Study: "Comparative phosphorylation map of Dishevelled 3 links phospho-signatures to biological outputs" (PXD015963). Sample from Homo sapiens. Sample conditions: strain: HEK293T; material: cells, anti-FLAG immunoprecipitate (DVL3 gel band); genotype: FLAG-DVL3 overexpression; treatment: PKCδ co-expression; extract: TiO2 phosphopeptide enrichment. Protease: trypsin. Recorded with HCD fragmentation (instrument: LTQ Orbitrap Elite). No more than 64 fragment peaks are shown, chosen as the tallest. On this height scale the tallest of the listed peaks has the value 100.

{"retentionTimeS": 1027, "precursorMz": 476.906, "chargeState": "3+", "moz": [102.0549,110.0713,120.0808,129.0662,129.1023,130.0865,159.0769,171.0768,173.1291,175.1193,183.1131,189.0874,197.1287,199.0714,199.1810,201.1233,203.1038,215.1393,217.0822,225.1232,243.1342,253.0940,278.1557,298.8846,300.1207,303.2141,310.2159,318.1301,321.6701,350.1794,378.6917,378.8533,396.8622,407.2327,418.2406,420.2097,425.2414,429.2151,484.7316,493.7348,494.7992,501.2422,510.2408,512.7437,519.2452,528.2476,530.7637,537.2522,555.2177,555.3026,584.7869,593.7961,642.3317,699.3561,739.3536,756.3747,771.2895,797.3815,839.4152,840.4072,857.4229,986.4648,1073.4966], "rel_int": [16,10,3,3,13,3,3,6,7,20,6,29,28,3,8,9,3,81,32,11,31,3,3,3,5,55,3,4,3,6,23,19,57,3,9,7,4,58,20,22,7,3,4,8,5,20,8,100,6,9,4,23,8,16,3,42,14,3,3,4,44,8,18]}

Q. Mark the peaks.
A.
175.1193: y1 +R
303.2141: y2 +K
418.2406: y3 +D
555.3026: y4 +H
278.1557: y4++
642.3317: y5 +S
321.6701: y5++
699.3561: y6 +G
350.1794: y6++
756.3747: y7 +G
378.6917: y7++
857.4229: y8 +T
429.2151: y8++
986.4648: y9 +E
493.7348: y9++
1073.4966: y10 +S
537.2522: y10++
593.7961: y11++ +I
243.1342: b2 +EL
739.3536: y7-NH3
839.4152: y8-H2O
420.2097: y8-H2O++
484.7316: y9-H2O++
528.2476: y10-H2O++
584.7869: y11-H2O++
225.1232: b2-H2O
425.2414: b4-H2O
102.0549: a1
215.1393: a2
159.0769: internal TG
173.1291: internal IS-CO
183.1131: internal IS-H2O
189.0874: internal SE-CO
199.0714: internal SE-H2O
201.1233: internal IS
217.0822: internal SE
253.0940: internal HD
300.1207: internal SET-H2O
318.1301: internal SET
110.0713: imm H

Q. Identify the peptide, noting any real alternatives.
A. ELISETGGSHDKR
Match probability: 99%
Other possibilities: none close